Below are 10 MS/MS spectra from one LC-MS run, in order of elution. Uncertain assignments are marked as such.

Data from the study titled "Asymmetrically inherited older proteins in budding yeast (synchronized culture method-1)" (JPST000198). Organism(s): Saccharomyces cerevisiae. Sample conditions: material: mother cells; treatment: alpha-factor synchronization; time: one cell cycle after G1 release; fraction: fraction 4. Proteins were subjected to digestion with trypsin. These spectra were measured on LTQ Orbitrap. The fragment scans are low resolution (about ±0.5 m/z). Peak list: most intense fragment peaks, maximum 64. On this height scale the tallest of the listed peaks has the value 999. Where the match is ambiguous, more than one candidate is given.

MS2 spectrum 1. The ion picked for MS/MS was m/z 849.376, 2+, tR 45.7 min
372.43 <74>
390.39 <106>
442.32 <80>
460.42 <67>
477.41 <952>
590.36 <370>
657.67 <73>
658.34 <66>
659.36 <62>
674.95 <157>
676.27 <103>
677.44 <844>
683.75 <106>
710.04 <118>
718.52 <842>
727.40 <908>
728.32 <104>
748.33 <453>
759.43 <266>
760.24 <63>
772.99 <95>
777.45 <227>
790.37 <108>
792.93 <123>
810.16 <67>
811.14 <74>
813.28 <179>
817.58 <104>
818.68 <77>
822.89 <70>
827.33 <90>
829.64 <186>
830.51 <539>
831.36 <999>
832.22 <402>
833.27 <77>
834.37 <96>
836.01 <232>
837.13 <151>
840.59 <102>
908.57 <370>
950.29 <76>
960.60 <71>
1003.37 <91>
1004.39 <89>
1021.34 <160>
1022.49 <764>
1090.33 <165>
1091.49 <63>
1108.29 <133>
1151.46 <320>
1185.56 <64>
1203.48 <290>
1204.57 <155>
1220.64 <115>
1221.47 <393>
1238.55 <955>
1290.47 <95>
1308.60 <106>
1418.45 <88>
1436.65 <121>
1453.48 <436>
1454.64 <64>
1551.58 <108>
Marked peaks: [(390.39, "y3"), (477.41, "y4"), (590.36, "y5"), (677.44, "y6"), (748.33, "y7"), (908.57, "y8"), (1022.49, "y9"), (1151.46, "y10"), (1238.55, "y11"), (683.75, "y12++"), (1453.48, "y13"), (727.40, "y13++"), (792.93, "y14++"), (460.42, "b4"), (676.27, "b6"), (790.37, "b7"), (950.29, "b8"), (1021.34, "b9"), (1108.29, "b10"), (1221.47, "b11"), (1308.60, "b12"), (1436.65, "b13"), (1551.58, "b14"), (674.95, "y12-H2O++"), (442.32, "b4-H2O"), (658.34, "b6-H2O"), (1003.37, "b9-H2O"), (1090.33, "b10-H2O"), (1203.48, "b11-H2O"), (1290.47, "b12-H2O"), (840.59, "precursor-H2O++"), (1454.64, "y13 isotope")]
ID: IMSQSENC(cam)ASLSQDK (prob. 99%)
Elemental formula: C66H112N20O28S2; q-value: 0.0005; Order not fixed by the main ion series: none

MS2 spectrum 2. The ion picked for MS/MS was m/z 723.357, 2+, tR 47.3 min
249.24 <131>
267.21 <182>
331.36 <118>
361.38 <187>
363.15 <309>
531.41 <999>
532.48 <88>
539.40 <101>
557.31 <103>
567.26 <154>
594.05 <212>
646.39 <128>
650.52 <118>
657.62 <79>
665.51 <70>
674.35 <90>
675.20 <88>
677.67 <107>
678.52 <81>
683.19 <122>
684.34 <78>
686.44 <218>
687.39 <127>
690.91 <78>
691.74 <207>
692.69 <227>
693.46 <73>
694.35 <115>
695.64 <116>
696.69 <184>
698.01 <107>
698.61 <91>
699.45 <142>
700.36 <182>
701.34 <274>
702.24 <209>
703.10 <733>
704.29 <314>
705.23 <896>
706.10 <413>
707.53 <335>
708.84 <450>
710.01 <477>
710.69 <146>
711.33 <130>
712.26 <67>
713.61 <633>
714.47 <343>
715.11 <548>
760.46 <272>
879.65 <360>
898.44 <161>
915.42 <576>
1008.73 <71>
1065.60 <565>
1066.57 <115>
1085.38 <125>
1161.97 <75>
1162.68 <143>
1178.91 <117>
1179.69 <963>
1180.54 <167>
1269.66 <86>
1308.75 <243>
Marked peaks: none
ID: no peptide assigned

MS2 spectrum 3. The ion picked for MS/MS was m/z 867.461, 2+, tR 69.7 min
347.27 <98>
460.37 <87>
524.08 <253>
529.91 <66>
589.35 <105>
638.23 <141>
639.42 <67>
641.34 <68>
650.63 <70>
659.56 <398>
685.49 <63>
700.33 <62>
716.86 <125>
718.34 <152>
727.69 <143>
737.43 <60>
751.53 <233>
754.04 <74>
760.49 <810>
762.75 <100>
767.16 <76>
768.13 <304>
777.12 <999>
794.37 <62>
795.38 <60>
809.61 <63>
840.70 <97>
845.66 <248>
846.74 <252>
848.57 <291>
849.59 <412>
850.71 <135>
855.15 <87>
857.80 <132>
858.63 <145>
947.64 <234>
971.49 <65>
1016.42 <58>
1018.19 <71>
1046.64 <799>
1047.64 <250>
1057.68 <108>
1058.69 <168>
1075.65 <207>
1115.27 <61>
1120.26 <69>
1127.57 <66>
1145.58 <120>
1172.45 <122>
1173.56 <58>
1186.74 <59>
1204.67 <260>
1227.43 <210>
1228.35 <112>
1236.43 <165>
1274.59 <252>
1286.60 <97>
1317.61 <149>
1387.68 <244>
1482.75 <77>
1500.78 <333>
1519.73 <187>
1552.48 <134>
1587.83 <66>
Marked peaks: [(347.27, "y3"), (460.37, "y4"), (589.35, "y5"), (718.34, "y6"), (846.74, "y7"), (947.64, "y8"), (1075.65, "y9"), (1204.67, "y10"), (1317.61, "y11"), (716.86, "y12++"), (1519.73, "y13"), (760.49, "y13++"), (1016.42, "b9"), (1145.58, "b10"), (1274.59, "b11"), (1387.68, "b12"), (1500.78, "b13"), (1587.83, "b14"), (794.37, "b14++"), (700.33, "y6-H2O"), (1057.68, "y9-H2O"), (1186.74, "y10-H2O"), (641.34, "b6-H2O"), (1127.57, "b10-H2O"), (1482.75, "b13-H2O"), (659.56, "y11++ or b6"), (858.63, "precursor-H2O++")]
ID: TISDLEQTKEEIISK (prob. 99%)
Elemental formula: C74H128N18O29; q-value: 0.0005; Order not fixed by the main ion series: T1-I2

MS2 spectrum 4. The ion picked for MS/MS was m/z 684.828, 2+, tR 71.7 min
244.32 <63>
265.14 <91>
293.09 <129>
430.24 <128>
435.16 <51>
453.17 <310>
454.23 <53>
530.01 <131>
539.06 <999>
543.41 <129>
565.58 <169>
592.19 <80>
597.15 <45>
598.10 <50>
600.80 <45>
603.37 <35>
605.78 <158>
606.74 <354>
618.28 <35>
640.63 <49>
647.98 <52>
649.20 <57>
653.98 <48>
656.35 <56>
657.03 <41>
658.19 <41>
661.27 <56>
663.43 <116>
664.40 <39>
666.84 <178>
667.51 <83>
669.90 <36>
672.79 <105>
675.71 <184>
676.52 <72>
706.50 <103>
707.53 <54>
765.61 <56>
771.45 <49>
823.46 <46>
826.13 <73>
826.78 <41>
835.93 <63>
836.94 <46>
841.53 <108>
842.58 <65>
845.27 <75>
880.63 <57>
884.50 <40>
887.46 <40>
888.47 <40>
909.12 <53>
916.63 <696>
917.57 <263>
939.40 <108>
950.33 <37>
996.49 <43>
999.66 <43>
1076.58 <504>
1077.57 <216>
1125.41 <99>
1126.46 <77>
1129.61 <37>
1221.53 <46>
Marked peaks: [(244.32, "y2"), (430.24, "y4"), (543.41, "y5"), (706.50, "y6"), (916.63, "y8"), (1076.58, "y9"), (539.06, "y9++"), (603.37, "y10++"), (293.09, "b2"), (453.17, "b3"), (663.43, "b5"), (939.40, "b7"), (996.49, "b8"), (1125.41, "b9"), (530.01, "y9-H2O++"), (435.16, "b3-H2O"), (265.14, "a2"), (675.71, "precursor-H2O++"), (454.23, "b3 isotope"), (664.40, "b5 isotope"), (707.53, "y6 isotope"), (917.57, "y8 isotope"), (1077.57, "y9 isotope"), (1126.46, "b9 isotope")]
ID: YEC(cam)PLYIGEPK (prob. 99%)
Elemental formula: C63H93N13O19S; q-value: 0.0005; Order not fixed by the main ion series: P4-L5, P10-K11

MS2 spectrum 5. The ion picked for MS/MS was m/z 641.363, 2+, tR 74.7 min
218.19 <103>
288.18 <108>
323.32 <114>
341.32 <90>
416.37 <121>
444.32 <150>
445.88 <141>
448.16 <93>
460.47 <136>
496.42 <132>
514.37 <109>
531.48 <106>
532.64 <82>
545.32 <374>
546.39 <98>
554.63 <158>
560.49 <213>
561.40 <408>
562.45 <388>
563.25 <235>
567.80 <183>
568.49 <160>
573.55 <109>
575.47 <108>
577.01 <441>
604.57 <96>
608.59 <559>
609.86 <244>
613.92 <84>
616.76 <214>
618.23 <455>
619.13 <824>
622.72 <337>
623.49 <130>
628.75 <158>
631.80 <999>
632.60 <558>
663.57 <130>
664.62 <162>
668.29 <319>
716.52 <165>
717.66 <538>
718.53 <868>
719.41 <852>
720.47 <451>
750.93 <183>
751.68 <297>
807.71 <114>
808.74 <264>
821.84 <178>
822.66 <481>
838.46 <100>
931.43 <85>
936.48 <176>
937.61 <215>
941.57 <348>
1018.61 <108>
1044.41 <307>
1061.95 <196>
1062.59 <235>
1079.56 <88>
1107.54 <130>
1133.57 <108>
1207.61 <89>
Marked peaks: [(444.32, "y4"), (573.55, "y5"), (720.47, "y6"), (807.71, "y7"), (838.46, "b8"), (568.49, "b11++"), (1207.61, "y11-NH3")]
ID: GFAKASFELALK (prob. 40%); or FSTTLLAPYIR (prob. 5%); or another sequence or form (prob. 55%)

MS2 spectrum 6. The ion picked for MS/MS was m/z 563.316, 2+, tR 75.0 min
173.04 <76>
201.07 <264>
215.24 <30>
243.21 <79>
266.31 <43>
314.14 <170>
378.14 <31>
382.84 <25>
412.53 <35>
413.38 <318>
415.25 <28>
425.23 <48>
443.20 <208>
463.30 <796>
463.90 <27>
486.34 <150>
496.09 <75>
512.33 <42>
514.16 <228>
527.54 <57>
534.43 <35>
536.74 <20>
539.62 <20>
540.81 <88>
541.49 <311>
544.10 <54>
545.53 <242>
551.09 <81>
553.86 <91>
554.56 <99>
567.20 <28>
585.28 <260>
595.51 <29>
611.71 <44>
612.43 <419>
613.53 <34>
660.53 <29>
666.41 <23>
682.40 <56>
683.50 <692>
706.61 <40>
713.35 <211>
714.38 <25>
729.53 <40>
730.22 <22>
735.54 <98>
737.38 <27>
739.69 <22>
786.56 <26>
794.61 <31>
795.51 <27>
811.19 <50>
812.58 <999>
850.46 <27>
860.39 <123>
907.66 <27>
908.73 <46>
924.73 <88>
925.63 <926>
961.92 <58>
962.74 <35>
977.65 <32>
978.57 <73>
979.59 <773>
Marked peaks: none
ID: no peptide assigned

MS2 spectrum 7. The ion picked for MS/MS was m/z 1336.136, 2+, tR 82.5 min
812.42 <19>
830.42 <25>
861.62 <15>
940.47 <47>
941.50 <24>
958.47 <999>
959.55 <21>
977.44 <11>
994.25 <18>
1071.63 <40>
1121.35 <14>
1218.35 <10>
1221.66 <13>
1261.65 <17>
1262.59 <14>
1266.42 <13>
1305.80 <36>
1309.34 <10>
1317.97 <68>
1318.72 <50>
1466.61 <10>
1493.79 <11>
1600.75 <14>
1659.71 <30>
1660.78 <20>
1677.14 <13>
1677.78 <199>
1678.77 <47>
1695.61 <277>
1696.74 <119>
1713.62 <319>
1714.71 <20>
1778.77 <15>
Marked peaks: [(958.47, "y9"), (1071.63, "y10"), (1305.80, "y12"), (1677.78, "y16"), (1600.75, "b15"), (1713.62, "b16"), (940.47, "y9-H2O"), (1659.71, "y16-H2O"), (830.42, "y16-H2O++"), (1695.61, "b16-H2O"), (959.55, "y9 isotope"), (1678.77, "y16 isotope"), (1714.71, "b16 isotope")]
ID: TQSISFDNTPSSTSFIPPTNSVSEK (prob. 90%)
Elemental formula: C115H179N29O44; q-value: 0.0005; Order not fixed by the main ion series: T1-T9, P10-T13, S14-F15, P17-K25

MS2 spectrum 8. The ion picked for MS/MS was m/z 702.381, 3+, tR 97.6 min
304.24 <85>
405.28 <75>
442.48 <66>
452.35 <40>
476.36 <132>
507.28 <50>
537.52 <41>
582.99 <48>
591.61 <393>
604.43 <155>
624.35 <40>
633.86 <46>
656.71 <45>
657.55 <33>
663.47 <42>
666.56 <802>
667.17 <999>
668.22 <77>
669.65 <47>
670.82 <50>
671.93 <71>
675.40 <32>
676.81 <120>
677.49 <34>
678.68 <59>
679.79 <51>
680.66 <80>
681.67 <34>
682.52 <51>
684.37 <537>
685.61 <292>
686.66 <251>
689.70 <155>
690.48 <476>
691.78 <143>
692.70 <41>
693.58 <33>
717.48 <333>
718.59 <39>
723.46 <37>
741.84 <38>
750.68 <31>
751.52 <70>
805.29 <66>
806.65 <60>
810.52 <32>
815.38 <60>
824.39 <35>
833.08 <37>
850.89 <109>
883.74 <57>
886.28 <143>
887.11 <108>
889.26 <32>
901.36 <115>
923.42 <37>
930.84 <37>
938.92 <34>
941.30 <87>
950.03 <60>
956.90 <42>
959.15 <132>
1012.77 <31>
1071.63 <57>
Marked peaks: none
ID: no confident match

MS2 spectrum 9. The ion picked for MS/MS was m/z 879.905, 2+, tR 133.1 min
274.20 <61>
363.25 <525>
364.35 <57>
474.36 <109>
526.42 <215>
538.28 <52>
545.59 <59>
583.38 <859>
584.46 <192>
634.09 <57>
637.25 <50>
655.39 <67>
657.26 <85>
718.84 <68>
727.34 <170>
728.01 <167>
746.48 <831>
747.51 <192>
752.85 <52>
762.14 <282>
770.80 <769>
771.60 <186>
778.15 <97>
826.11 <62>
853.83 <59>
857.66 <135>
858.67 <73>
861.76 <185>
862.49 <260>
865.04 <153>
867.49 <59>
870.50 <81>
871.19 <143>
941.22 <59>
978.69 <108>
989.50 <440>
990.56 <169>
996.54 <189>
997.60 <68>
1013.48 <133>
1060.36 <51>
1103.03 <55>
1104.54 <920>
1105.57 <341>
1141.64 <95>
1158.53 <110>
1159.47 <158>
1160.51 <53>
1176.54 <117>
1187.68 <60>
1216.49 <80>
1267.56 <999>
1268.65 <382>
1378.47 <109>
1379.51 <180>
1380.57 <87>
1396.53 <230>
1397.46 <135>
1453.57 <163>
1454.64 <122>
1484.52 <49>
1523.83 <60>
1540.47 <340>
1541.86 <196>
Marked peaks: none
ID: no peptide assigned

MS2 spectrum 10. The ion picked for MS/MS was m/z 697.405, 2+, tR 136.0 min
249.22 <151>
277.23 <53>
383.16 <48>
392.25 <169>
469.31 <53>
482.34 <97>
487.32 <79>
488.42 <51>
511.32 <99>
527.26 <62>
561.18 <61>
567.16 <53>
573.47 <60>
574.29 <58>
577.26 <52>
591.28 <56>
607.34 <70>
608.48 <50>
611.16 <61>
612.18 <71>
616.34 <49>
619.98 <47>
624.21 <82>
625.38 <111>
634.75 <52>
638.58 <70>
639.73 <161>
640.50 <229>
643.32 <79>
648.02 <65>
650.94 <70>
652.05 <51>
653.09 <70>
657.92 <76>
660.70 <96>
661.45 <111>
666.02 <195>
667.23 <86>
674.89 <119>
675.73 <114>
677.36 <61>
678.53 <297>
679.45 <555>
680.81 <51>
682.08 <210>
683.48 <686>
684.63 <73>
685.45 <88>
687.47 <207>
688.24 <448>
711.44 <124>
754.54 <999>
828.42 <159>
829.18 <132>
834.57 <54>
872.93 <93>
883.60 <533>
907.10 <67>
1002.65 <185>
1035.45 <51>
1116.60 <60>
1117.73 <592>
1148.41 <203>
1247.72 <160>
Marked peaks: none
ID: no reliable match